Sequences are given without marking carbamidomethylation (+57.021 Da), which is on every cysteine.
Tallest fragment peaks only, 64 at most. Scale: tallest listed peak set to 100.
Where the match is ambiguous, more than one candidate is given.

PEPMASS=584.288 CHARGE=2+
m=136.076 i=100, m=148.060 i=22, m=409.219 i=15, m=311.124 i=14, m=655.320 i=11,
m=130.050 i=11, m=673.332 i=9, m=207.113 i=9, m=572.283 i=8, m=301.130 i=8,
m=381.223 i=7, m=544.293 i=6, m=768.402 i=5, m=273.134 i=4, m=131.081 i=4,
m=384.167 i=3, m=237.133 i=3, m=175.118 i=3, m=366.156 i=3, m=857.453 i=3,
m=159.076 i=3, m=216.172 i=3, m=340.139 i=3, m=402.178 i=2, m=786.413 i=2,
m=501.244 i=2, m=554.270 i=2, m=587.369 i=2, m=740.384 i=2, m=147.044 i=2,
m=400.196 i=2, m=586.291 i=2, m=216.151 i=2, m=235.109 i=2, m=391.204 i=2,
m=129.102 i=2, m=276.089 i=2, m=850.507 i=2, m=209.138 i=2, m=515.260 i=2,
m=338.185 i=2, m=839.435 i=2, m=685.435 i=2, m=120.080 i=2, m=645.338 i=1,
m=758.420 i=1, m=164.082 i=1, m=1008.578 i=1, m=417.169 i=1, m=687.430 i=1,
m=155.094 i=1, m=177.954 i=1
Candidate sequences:
  ATVHYTIAYE (prob. 99%)
Formula: C54H78N12O17; Calculated mass: 1166.5608 Da; Matched intensity: 84%; Cleavages seen: 6 of 9; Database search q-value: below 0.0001; Protein's organism: Proteus mirabilis; Neutral mass: 1166.561 Da; Residues whose order the peaks leave open: A1-H4
Peak labels:
* 130.050 = y1-H2O
* 136.076 = imm. Y
* 148.060 = y1
* 207.113 = int. AY-CO
* 209.138 = int. VH-CO
* 235.109 = int. AY
* 237.133 = int. VH
* 273.134 = int. HY-CO
* 301.130 = int. HY
* 311.124 = y2
* 338.185 = int. TVH
* 381.223 = a4
* 384.167 = int. HYT-H2O
* 391.204 = b4-H2O
* 400.196 = int. VHY
* 402.178 = int. HYT
* 409.219 = b4
* 501.244 = int. TVHY
* 515.260 = int. HYTI
* 554.270 = b5-H2O
* 572.283 = b5
* 645.338 = a6
* 655.320 = b6-H2O
* 673.332 = b6
* 758.420 = a7
* 768.402 = b7-H2O
* 786.413 = b7
* 839.435 = b8-H2O
* 857.453 = b8

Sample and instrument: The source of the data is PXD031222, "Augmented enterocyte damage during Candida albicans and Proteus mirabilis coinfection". The study's record names Candida albicans and Proteus mirabilis HI4320. The sample: strain: HI4320; medium: KBM cell culture medium; treatment: none (unconditioned medium); time: 5 h. Digested with trypsin. Acquisition instrument: Q Exactive HF.